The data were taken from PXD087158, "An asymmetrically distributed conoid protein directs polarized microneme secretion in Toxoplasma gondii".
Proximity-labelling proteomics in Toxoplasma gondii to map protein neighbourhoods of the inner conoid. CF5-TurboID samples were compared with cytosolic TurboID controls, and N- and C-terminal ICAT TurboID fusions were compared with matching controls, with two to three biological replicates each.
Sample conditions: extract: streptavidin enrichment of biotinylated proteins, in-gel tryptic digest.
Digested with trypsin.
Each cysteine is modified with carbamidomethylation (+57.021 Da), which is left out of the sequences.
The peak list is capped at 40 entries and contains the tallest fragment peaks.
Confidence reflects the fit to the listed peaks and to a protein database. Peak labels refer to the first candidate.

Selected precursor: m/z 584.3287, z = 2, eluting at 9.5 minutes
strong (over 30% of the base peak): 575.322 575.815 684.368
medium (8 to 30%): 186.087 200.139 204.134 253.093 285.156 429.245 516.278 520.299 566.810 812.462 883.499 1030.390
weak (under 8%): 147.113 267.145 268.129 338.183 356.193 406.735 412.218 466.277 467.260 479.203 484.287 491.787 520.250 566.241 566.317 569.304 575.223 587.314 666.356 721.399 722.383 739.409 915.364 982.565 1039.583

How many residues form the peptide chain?
12 amino acid residues.

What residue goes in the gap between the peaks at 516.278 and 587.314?
That is a gap of 71.036, so it matches alanine (A) (residue mass 71.037).

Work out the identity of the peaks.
{"y_1 +K": 147.113, "y_2 +G": 204.134, "y_4 +PQ": 429.245, "y_5 +S": 516.278, "y_6 +A": 587.314, "y_7 +P": 684.368, "y_8 +K": 812.462, "y_8²⁺": 406.735, "y_9 +A": 883.499, "y_10 +V": 982.565, "y_10²⁺": 491.787, "y_11 +G": 1039.583, "y_11²⁺": 520.299, "b_2 +QG": 186.087, "b_3 +V": 285.156, "b_4 +A": 356.193, "b_5 +K": 484.287, "b_8 +PAS": 739.409, "y_4-NH3": 412.218, "y_6-H2O": 569.304, "y_7-H2O": 666.356, "b_3-H2O": 267.145, "b_3-NH3": 268.129, "b_4-H2O": 338.183, "b_5-H2O": 466.277, "b_5-NH3": 467.260, "b_8-H2O": 721.399, "b_8-NH3": 722.383, "parent-H2O²⁺": 575.322, "parent-NH3²⁺": 575.815, "internal AK": 200.139}

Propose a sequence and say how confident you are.
QGVAKPASPQGK (99%)

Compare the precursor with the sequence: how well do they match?
That is an error of +1.8 ppm, since the calculated m/z is 584.3277.

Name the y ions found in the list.
y1, y2, y4, y5, y6, y7, y8, y9, y10 and y11.

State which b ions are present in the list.
b2, b3, b4, b5 and b8.

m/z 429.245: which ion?
The signal at m/z 429.245 corresponds to y_4, namely the last 4 residues (PQGK), charge 1+.